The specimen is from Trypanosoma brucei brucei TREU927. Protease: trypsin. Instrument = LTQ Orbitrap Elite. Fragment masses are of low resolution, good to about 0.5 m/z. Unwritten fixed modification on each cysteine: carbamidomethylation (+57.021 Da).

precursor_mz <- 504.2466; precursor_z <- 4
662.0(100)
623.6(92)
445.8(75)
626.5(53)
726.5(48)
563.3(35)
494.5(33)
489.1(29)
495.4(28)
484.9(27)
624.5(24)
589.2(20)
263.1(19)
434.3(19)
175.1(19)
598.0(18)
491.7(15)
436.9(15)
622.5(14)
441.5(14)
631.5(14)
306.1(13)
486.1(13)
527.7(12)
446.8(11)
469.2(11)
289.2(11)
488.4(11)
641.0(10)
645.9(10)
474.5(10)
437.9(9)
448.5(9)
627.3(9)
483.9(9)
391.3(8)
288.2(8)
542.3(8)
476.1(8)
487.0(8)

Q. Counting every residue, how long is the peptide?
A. 17 residues.

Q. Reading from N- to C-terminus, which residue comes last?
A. Arginine (R)

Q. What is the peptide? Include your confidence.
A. FHIICLHSSVGAEEQMR
Confidence: very strong
Also possible: n/a

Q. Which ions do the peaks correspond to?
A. y1 (175.1); y2 (306.1); y3 (434.3); y4 (563.3); b10++ (598.0); b11++ (626.5); b12++ (662.0); b13++ (726.5); y2-H2O (288.2); y2-NH3 (289.2)

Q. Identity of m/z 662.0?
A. m/z 662.0 is due to b12++, that is, the first 12 residues (FHIICLHSSVGA), charge 2+.

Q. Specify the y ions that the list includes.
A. y1, y2, y3 and y4.

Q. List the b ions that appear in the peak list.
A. b10, b11, b12 and b13.

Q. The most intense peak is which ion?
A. Ion: b12++. m/z: 662.0. Corresponds to the first 12 residues (FHIICLHSSVGA), charge 2+.